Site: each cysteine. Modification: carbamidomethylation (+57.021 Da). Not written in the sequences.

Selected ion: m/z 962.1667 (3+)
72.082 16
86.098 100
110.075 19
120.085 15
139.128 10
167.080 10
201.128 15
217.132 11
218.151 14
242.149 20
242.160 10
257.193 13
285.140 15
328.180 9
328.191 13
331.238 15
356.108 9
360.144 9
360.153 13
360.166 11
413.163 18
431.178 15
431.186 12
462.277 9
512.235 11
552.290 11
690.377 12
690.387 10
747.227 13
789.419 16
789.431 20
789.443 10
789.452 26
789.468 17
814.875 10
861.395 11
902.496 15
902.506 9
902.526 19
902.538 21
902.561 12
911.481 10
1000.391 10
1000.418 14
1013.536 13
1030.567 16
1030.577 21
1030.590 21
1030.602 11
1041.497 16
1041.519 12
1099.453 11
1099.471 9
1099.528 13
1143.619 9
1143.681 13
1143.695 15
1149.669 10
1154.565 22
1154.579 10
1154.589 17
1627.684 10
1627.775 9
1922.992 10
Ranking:
1. VDDTVVFHQLTEEDIIQIVDLMLAK | possible, 50%
2. VDDTVVFHQLTEEDIIQIVDLMIAK | possible, 50%
Precursor neutral mass: 2883.478 Da
Assigned peaks under the best match: 86.098 -> immonium L/I, 789.452 -> y7, 902.538 -> y8, 413.163 -> b4-H2O, 1154.589 -> b10, 1041.497 -> b9, 72.082 -> immonium V, 331.238 -> y3, 431.178 -> b4, 218.151 -> y2, 1143.681 -> y10, 1030.602 -> y9, 512.235 -> b5-H2O, 690.387 -> y6, 814.875 -> b14++, 462.277 -> y4, 360.144 -> TEE internal

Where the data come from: The sample analysed here came from Streptomyces globisporus. The sample: material: mycelium; setting: rhizosphere isolate of wild medicinal plants; medium: ISP-4 broth; time: 3 days growth; extract: intracellular proteins, tryptic digest. Peptides were generated by digestion with trypsin. Spectra were acquired on TripleTOF 5600.